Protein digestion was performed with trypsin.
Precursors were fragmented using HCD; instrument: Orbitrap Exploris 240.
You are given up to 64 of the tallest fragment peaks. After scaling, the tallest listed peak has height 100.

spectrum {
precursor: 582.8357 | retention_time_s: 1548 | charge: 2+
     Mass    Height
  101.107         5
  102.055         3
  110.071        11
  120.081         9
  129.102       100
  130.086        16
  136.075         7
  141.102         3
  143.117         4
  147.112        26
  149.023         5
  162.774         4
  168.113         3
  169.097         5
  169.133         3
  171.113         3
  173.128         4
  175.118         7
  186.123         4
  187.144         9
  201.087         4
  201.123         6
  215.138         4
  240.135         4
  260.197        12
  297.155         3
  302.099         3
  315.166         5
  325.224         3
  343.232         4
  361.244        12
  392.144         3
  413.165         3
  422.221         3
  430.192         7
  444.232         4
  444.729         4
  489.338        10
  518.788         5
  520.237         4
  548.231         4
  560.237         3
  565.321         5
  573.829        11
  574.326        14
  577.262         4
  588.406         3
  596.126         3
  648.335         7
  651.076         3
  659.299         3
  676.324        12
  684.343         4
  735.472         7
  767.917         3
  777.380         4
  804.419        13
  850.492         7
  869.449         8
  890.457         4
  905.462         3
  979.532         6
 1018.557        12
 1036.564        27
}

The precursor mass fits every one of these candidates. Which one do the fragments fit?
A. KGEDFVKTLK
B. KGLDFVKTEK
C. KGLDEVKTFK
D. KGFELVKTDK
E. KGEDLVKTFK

Best fit: A
Count the b and y ions that match: 18 for A, 6 for B, 6 for C, 6 for D and 10 for E.

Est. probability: 99%
Explained peaks: y1-H2O = 129.10, y9 = 1036.56, y1 = 147.11, y1-NH3 = 130.09, precursor-NH3++ = 574.33, b7 = 804.42, y2 = 260.20, y3 = 361.24, b6 = 676.32, b9 = 1018.56, precursor-H2O++ = 573.83, y4 = 489.34, internal TL-CO = 187.14, imm F = 120.08, y7 = 850.49, b4 = 430.19, y6 = 735.47, a6 = 648.34, y8 = 979.53, b3 = 315.17, b2-NH3 = 169.10, a1 = 101.11, y9++ = 518.79, b2 = 186.12, b8-NH3++ = 444.73, y3-H2O = 343.23, internal TL = 215.14, b5 = 577.26, b8-H2O++ = 444.23, y5 = 588.41, imm E = 102.06, internal GED = 302.10, b8 = 905.46, b5-NH3 = 560.24, b2-H2O = 168.11, b6-NH3 = 659.30, b4-NH3 = 413.17, internal EDF = 392.14, b3-H2O = 297.16